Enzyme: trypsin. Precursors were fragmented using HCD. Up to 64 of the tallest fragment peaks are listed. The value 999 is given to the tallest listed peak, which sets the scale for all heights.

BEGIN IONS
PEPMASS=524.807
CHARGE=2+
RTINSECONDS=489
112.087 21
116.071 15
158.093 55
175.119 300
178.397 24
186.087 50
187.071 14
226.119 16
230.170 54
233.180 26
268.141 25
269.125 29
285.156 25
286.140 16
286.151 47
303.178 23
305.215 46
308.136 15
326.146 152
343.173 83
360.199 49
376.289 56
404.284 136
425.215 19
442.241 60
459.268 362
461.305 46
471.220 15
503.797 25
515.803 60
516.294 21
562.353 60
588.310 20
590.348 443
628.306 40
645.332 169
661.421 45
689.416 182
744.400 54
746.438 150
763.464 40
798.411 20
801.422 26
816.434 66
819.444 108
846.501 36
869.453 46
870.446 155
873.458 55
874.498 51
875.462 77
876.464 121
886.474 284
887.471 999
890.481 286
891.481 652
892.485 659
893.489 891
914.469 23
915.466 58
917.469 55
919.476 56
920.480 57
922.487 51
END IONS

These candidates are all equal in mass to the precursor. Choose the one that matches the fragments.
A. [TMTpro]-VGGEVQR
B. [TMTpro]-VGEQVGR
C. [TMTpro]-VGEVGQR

C. A count of matched b and y ions gives 8 for A, 8 for B and 12 for C.

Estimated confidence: secure
Matched peaks:
175.119  y1
303.178  y2
360.199  y3
459.268  y4
588.310  y5
645.332  y6
404.284  b1
461.305  b2
590.348  b3
689.416  b4
746.438  b5
874.498  b6
158.093  y1-17
286.151  y2-17
343.173  y3-17
442.241  y4-17
628.306  y6-17
376.289  a1
562.353  a3
661.421  a4
846.501  a6
515.803  precursor-18^2
516.294  precursor-17^2
285.156  internal VGQ
286.140  internal GEV
112.087  Imm-R-17
305.215  intact tag